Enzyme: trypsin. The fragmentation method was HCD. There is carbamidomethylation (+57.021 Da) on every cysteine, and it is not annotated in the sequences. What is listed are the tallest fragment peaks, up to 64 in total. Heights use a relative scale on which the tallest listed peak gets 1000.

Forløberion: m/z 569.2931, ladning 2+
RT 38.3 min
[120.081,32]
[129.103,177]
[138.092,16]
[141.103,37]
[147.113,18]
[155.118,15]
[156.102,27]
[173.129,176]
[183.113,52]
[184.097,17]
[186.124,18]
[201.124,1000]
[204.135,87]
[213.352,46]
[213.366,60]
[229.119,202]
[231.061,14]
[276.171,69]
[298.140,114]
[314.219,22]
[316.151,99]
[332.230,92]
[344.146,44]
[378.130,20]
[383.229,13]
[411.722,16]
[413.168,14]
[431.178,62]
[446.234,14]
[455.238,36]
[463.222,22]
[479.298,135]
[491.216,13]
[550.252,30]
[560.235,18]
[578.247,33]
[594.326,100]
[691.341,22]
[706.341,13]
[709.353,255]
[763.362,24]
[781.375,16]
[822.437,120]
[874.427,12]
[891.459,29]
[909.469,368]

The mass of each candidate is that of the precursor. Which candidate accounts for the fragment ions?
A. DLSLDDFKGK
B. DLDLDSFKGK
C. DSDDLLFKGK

Pick A, DLSLDDFKGK. Count the b and y ions that match: 12 for A, 8 for B and 4 for C.

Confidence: 0.99
Peaks accounted for: 147.113 [y1], 204.135 [y2], 332.230 [y3], 479.298 [y4], 594.326 [y5], 709.353 [y6], 822.437 [y7], 411.722 [y7^2+], 909.469 [y8], 455.238 [y8^2+], 229.119 [b2], 316.151 [b3], 129.103 [y1-18], 186.124 [y2-18], 314.219 [y3-18], 691.341 [y6-18], 891.459 [y8-18], 446.234 [y8-18^2+], 298.140 [b3-18], 201.124 [a2], 231.061 [internal DD], 276.171 [internal FK], 344.146 [internal LDD], 378.130 [internal DDF], 431.178 [internal SLDD], 491.216 [internal LDDF], 120.081 [F immonium]